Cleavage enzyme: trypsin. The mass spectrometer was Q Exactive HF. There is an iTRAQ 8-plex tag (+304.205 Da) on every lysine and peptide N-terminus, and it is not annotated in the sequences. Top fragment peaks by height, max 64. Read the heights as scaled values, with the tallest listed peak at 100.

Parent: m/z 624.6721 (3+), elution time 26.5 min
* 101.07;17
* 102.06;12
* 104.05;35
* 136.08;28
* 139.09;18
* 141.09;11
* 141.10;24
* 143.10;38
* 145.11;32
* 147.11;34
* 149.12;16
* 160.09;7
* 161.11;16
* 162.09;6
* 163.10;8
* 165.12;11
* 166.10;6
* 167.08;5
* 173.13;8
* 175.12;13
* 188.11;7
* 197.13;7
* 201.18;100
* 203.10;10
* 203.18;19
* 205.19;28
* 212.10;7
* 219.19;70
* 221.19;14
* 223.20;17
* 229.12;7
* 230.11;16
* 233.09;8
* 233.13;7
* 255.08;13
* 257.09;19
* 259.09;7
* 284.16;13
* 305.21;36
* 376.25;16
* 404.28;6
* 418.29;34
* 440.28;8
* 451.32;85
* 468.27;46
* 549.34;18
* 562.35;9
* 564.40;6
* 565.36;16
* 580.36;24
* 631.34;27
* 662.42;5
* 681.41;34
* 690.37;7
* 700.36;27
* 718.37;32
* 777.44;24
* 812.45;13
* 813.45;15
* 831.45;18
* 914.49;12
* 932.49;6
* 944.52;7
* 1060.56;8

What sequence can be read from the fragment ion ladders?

The precursor, m/z 624.6721 with charge state 3+, has neutral mass 1870.994 Da.

y ions, from the C-terminus, starting at water plus a proton (19.018):
y1 451.32: +432.30 = K(+304.21)
y2 580.36: +129.04 = E
y3 681.41: +101.05 = T
y4 812.45: +131.04 = M
MH+ minus the last y ion: 1059.55 = a stretch of undetermined residues

For the b series, read from the N-terminus and start from a proton (1.007):
b1 468.27: +467.26 = Y with the terminal +304.21
b2 631.34: +163.07 = Y
b3 718.37: +87.03 = S
b4 831.45: +113.08 = L/I
b5 932.49: +101.04 = T
b6 1060.56: +128.07 = Q

Result: YYSLTQMTEK, 1870.996 Da (calculated). The mass differences alone cannot distinguish L from I.

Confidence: high, 99%
Peak annotations: 101.07 (imm Q), 102.06 (imm E), 104.05 (imm M), 136.08 (imm Y), 305.21 (cleaved tag), 440.28 (a1), 451.32 (y1), 468.27 (b1), 562.35 (y2-H2O), 580.36 (y2), 631.34 (b2), 681.41 (y3), 690.37 (a3), 700.36 (b3-H2O), 718.37 (b3), 812.45 (y4), 813.45 (b4-H2O), 831.45 (b4), 914.49 (b5-H2O), 932.49 (b5), 1060.56 (b6)